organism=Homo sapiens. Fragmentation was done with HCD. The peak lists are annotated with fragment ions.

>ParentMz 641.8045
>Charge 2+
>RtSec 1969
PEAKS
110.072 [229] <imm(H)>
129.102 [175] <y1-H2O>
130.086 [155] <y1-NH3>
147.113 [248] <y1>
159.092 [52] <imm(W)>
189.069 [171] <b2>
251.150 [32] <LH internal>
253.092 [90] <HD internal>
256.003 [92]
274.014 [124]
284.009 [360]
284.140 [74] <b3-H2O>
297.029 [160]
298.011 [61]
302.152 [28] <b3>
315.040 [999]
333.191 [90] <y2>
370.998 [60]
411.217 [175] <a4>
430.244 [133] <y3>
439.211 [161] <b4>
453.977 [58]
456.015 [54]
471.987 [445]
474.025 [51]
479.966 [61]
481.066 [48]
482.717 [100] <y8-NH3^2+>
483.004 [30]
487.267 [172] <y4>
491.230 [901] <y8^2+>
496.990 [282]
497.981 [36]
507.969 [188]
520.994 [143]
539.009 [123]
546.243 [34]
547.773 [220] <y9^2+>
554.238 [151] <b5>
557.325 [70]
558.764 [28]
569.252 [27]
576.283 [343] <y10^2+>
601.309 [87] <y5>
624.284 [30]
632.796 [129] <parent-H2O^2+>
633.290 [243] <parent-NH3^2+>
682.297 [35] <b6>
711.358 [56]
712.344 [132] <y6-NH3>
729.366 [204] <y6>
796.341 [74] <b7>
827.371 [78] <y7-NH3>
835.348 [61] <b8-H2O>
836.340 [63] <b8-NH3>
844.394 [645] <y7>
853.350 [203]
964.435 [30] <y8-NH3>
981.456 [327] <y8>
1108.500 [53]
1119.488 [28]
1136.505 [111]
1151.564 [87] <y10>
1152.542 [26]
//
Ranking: {"MGLHDQNGPWK": "99%"}
PTMs: none
Formula: C56H83N17O16S
Monoisotopic mass: 1281.5924 Da
Bonds covered: 10 of 10
Taxon: Homo sapiens
Measured neutral mass: 1281.594 Da